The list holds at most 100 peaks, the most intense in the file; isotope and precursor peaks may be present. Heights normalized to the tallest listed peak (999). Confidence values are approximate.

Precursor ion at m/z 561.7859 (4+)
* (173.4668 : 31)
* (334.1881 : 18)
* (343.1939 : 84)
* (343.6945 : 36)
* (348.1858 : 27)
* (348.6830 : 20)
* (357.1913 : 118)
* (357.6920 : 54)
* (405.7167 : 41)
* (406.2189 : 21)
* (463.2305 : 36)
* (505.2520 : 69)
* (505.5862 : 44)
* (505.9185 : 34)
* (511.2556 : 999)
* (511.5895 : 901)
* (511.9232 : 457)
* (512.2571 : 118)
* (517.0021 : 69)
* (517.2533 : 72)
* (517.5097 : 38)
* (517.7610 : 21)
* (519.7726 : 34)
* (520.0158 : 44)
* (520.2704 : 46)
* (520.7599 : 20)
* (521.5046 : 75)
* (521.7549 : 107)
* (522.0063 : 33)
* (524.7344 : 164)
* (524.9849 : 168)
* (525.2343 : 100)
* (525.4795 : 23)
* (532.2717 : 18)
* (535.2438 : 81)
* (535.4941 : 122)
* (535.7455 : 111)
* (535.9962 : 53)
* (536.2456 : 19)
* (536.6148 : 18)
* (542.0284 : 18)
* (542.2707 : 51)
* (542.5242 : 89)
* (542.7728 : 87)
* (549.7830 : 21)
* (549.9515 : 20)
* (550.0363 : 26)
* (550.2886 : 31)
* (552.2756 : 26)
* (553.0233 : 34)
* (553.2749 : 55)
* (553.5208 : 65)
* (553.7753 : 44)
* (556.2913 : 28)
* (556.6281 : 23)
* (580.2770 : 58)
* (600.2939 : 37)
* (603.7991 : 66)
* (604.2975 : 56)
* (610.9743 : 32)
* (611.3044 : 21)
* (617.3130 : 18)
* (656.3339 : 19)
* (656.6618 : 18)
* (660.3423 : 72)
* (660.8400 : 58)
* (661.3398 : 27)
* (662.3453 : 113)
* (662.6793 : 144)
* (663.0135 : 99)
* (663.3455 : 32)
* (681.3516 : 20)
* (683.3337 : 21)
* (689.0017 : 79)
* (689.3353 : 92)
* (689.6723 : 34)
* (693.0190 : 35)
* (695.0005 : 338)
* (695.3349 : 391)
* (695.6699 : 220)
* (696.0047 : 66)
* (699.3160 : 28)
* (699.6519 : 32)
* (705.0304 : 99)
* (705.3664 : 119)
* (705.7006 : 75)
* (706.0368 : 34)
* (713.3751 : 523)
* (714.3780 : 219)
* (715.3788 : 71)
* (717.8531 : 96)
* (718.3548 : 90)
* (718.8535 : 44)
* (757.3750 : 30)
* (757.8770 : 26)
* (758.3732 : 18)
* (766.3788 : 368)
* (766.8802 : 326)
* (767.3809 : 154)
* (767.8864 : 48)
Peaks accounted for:
mz,ion
348.1858,b6-H2O++
357.1913,b6++
357.6920,b6++ iso1
405.7167,b7++
406.2189,b7++ iso1
463.2305,b8++
511.2556,y15+++
511.5895,y15+++ iso1
511.9232,y15+++ iso2
512.2571,y15+++ iso3
519.7726,b9++
580.2770,y6
600.2939,b5
603.7991,y12++
604.2975,y12++ iso1
656.3339,b19+++
660.3423,y13++
660.8400,y13++ iso1
661.3398,y13++ iso2
662.3453,y19+++
662.6793,y19+++ iso1
663.0135,y19+++ iso2
663.3455,y19+++ iso3
681.3516,b12-NH3++
705.0304,y20+++
705.3664,y20+++ iso1
705.7006,y20+++ iso2
706.0368,y20+++ iso3
713.3751,b6
714.3780,b6 iso1
715.3788,b6 iso2
717.8531,y14++
718.3548,y14++ iso1
718.8535,y14++ iso2
757.3750,y15-H2O++
757.8770,y15-H2O++ iso1
758.3732,y15-H2O++ iso2
766.3788,y15++
766.8802,y15++ iso1
767.3809,y15++ iso2
767.8864,y15++ iso3
Proposed peptide: MQRPSLPDLSRPNTASGTGMK
Chance of being right: 99%
Modifications: none
Molecular formula: C92H158N30O31S2
Precursor error: -0.3 ppm
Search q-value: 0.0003
Protein: WAS/WASL-interacting protein family member 2 (Wipf2, Q6PEV3)
Protein's organism: Mus musculus
Measured neutral mass: 2243.114 Da
Order not fixed by the main ion series: R3-S5, S10-A15, S16-G19, M20-K21

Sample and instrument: The sample is from Mus musculus. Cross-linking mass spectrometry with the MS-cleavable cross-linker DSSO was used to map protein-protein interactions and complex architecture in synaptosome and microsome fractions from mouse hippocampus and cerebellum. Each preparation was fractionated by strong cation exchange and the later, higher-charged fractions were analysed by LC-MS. Proteolytic enzyme: trypsin. Acquired on LTQ Orbitrap Elite with CID.